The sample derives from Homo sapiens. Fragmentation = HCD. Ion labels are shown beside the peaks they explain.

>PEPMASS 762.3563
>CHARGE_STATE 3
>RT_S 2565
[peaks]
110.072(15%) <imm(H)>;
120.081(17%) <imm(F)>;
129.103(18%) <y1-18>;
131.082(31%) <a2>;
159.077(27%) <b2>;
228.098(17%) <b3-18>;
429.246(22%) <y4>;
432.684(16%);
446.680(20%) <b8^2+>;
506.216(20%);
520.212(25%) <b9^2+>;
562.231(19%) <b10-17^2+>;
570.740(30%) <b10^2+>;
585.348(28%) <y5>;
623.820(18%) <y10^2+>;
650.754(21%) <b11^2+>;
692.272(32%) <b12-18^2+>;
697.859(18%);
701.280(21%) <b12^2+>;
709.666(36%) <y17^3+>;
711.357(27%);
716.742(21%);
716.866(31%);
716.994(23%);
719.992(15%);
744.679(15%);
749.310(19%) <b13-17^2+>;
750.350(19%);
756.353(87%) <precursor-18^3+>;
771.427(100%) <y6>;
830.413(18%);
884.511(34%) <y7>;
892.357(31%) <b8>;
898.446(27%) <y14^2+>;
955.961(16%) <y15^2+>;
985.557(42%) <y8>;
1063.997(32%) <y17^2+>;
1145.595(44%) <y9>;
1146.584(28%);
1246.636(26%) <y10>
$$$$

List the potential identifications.
GTSEDHQHFTC[Carbamidomethyl]TIWRPQGK 99%